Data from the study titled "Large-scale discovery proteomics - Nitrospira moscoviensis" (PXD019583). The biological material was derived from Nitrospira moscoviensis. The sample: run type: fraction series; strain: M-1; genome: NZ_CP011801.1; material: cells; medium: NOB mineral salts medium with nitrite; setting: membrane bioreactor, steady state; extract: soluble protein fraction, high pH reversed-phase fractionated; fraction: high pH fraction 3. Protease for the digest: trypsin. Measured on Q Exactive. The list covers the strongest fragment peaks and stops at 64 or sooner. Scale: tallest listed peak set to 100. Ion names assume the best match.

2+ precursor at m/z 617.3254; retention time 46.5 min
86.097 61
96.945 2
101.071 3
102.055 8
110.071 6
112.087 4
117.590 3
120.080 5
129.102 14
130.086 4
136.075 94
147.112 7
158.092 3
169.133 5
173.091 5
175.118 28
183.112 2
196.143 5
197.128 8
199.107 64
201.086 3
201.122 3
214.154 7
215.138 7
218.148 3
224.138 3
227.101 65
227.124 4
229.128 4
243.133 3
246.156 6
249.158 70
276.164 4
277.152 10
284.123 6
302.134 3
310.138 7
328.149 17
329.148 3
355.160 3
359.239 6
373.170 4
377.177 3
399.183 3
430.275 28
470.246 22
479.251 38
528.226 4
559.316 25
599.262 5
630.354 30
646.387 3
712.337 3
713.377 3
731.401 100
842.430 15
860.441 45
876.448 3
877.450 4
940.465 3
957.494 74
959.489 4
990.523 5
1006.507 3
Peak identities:
175.118 → y1
246.156 → y2
359.239 → y3
430.275 → y4
559.316 → y5
630.354 → y6
731.401 → y7
860.441 → y8
957.494 → y9
479.251 → y9 2+
277.152 → b2
158.092 → y1-NH3
229.128 → y2-NH3
842.430 → y8-H2O
940.465 → y9-NH3
470.246 → y9-H2O 2+
249.158 → a2
173.091 → internal TA
199.107 → internal PE-CO
201.086 → internal AE
227.101 → internal PE
284.123 → internal ETA-H2O
302.134 → internal ETA
310.138 → internal PET-H2O
328.149 → internal PET
373.170 → internal TAEA
399.183 → internal PETA
528.226 → internal PETAE
599.262 → internal PETAEA
86.097 → L/I immonium
102.055 → E immonium
112.087 → R-NH3 immonium
136.075 → Y immonium
Leading candidate: LYPETAEALAR, probability 99%
Modifications: none
Monoisotopic mass: 1232.6401 Da
Precursor mass error: -3.1 ppm
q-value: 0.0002
From protein: Haloacid dehalogenase, subfamily IA (NITMOv2_2468, A0A0K2GD49)
Residues: 114-124
Species: Nitrospira moscoviensis
Order not shown by the fragments: L1-Y2